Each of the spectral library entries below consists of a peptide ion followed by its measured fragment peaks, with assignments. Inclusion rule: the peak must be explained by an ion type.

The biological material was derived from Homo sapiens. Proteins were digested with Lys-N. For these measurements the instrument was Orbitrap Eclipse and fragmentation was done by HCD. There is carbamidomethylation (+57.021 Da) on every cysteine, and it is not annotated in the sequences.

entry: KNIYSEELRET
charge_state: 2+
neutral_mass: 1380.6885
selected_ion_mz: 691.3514
mz: [136.0753, 200.1389, 225.1346, 226.1181, 228.1340, 243.1448, 328.2336, 338.2184, 339.2014, 356.2286, 405.2090, 502.2637, 518.2929, 567.3005, 631.8219, 632.3179, 647.3348, 682.3427, 682.8386, 776.3773, 845.3965, 863.4085, 1008.4585, 1026.4714, 1139.5560, 1235.5911, 1236.5723, 1253.5983]
rel: [452, 865, 355, 1825, 528, 1262, 603, 710, 728, 1521, 417, 370, 1482, 376, 319, 335, 1052, 589, 2146, 1385, 302, 6274, 401, 10000, 5884, 280, 564, 7314]
annotation: ["imm. Y", "internal NI-CO", "b2-H2O", "b2-NH3", "internal NI", "b2", "a3", "b3-H2O", "b3-NH3", "b3", "y3", "b4-NH3", "y4", "b9++", "b10++", "b10++ 13C", "y5", "precursor-H2O++", "precursor-NH3++", "y6", "y7-H2O", "y7", "y8-H2O", "y8", "y9", "y10-H2O", "y10-NH3", "y10"]
Probability correct: 0.99

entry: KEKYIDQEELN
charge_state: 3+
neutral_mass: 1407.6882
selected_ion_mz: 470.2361
mz: [133.0604, 136.0760, 229.1184, 240.1322, 241.0818, 244.0922, 258.1432, 259.0903, 373.1325, 453.2359, 509.2560, 517.7622, 549.3008, 573.2750, 582.2858, 662.3908, 777.4065, 905.4710, 1034.5166, 1163.5587]
rel: [10000, 1231, 841, 676, 922, 1127, 315, 433, 527, 727, 580, 432, 400, 384, 739, 993, 1509, 579, 674, 1016]
annotation: ["y1", "imm. Y", "y2-NH3", "b2-H2O", "internal EE-H2O", "internal DQ", "b2", "internal EE", "internal DQE", "b7++", "b8-NH3++", "b8++", "b4", "b9-H2O++", "b9++", "b5", "b6", "b7", "b8", "b9"]
Probability correct: 0.99